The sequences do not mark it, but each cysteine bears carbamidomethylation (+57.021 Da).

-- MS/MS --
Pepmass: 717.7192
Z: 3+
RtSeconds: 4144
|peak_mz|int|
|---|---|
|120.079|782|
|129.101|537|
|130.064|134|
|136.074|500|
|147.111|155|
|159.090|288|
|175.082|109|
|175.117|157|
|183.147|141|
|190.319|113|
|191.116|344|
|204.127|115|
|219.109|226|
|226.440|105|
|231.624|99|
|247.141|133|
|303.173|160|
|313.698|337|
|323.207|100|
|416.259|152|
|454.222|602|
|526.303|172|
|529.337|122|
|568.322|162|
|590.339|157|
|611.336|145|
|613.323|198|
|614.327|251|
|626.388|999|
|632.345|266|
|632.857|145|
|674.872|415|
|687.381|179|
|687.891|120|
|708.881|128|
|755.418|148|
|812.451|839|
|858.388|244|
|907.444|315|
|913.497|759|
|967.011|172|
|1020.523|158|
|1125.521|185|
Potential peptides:
#1 FAPPKTPGVDDITGEPLIQR [90%]
Modified residues: none
Chemical formula: C97H155N25O30
Mass error: -0.6 ppm
Share of listed intensity explained: 44%
Cleavages seen: 8 of 19
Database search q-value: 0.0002
Precursor neutral mass: 2150.136 Da
Residues whose order the peaks leave open: F1-A2, P3-I12, G14-E15
Fragment assignments:
ion	m/z
y(5)	626.388
y(7)	812.451
imm(F)	120.079
y(8)	913.497
a(2)	191.116
y(5)²⁺	313.698
b(2)	219.109
y(18)²⁺	967.011
y(2)	303.173
y(1)	175.117
y(3)	416.259
y(4)	529.337

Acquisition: The biological material was derived from Arabidopsis thaliana. The proteins were cleaved with trypsin. Instrument: Orbitrap Exploris 480, HCD.